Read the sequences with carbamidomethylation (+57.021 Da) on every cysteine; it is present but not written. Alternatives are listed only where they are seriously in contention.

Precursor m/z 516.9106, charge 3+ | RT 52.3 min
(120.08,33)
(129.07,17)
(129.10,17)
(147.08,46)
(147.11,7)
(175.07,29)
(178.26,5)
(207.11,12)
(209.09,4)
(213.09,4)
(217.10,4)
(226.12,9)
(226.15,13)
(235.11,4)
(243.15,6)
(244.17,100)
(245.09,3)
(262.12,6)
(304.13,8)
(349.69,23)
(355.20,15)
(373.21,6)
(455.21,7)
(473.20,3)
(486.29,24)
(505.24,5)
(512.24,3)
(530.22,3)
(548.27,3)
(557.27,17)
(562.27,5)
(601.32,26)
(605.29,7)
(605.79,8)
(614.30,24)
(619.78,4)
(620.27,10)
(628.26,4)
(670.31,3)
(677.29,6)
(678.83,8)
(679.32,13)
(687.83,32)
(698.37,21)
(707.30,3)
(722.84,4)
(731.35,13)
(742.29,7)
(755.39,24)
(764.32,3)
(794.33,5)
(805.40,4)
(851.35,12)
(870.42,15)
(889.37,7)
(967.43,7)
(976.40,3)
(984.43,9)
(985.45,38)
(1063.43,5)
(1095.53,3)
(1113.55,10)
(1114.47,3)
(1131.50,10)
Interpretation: SSFNKDDGPDLEPK - very strong
Chemical formula: C66H101N17O26
Monoisotopic mass: 1547.7104 Da
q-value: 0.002
Taxon: Saccharomyces cerevisiae
Peptide ends: one end was not made by the enzyme
Ions assigned: 120.08 -> imm(F) | 129.10 -> y1-H2O+ | 147.08 -> a2+ | 147.11 -> y1+ | 175.07 -> b2+ | 207.11 -> internal-SF-CO | 213.09 -> internal-PD | 217.10 -> internal-SF-H2O | 226.15 -> y2-H2O+ | 235.11 -> internal-SF | 243.15 -> internal-NK | 244.17 -> y2+ | 262.12 -> internal-FN | 304.13 -> b3-H2O+ | 349.69 -> y6++ | 355.20 -> y3-H2O+ | 373.21 -> y3+ | 455.21 -> internal-PDLE | 473.20 -> internal-NKDD | 486.29 -> y4+ | 505.24 -> internal-FNKD | 548.27 -> y10-H2O++ | 557.27 -> y10++ | 601.32 -> y5+ | 605.29 -> y11-H2O++ | 605.79 -> y11-H2O++ 13C | 614.30 -> y11++ | 678.83 -> y12-H2O++ | 679.32 -> y12-NH3++ | 687.83 -> y12++ | 698.37 -> y6+ | 731.35 -> y13++ | 755.39 -> y7+ | 794.33 -> b7+ | 851.35 -> b8+ | 870.42 -> y8+ | 967.43 -> y9-H2O+ | 985.45 -> y9+ | 1063.43 -> b10+ | 1095.53 -> y10-H2O+ | 1113.55 -> y10+

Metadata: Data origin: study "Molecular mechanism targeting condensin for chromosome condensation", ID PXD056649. The analysed material came from Saccharomyces cerevisiae. The sample: material: recombinant full-length Sgo1 with condensin holo-complex; treatment: BS3 crosslinking; extract: gel band, GluC then trypsin digest. Proteins were cut into peptides with trypsin. The data come from Orbitrap Fusion Lumos.